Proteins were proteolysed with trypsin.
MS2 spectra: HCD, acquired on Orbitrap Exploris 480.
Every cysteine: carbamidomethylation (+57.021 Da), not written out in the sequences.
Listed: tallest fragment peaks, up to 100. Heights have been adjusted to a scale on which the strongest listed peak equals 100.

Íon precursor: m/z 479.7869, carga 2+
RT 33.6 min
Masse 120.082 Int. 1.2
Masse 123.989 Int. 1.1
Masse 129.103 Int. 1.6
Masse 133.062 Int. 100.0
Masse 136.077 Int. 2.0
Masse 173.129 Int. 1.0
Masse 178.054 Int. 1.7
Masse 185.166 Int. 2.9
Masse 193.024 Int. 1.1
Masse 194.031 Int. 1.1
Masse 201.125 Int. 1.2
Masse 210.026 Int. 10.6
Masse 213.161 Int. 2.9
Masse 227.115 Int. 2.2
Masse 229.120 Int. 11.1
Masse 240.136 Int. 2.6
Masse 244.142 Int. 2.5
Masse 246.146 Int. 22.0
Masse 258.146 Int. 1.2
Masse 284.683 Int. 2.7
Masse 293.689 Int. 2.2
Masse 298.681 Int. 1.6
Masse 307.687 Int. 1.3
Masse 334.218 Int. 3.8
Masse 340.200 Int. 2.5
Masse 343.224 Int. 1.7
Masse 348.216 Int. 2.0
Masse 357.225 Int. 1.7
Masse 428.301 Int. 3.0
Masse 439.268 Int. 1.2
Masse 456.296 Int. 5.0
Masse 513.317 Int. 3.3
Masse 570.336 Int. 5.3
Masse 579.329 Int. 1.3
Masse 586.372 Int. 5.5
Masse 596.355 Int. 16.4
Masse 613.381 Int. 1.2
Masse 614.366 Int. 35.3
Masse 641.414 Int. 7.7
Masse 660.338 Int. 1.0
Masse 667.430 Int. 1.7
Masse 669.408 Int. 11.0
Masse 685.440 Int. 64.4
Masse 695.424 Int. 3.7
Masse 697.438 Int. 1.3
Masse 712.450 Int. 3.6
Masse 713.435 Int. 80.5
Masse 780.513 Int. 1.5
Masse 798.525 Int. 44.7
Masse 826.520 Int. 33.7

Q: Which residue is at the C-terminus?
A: Residue: asparagine (N).

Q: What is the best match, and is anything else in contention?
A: SRLVGTVLN
Confidence in the match: 0.99

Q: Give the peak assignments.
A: y1 (133.062) | internal TV-CO (173.129) | internal LV-CO (185.166) | internal TV (201.125) | internal LV (213.161) | b2-NH3 (227.115) | y2-NH3 (229.120) | internal VGT-H2O (240.136) | b2 (244.142) | y2 (246.146) | internal VGT (258.146) | b6-H2O++ (298.681) | b6++ (307.687) | b3-NH3 (340.200) | b7-H2O++ (348.216) | b3 (357.225) | a4 (428.301) | b4-NH3 (439.268) | b4 (456.296) | b5 (513.317) | a6 (586.372) | b6-H2O (596.355) | b6 (614.366) | a7 (685.440) | b7-H2O (695.424) | b7 (713.435) | a8 (798.525) | b8 (826.520)

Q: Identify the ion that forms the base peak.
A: The peak at m/z 133.062 is y1: the last residue (N), charge 1+.

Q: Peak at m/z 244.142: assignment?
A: The peak at m/z 244.142 belongs to b2, i.e. the first 2 residues (SR), charge 1+.

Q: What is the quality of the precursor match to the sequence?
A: By calculation the m/z is 479.7876, which means an error of -1.5 ppm.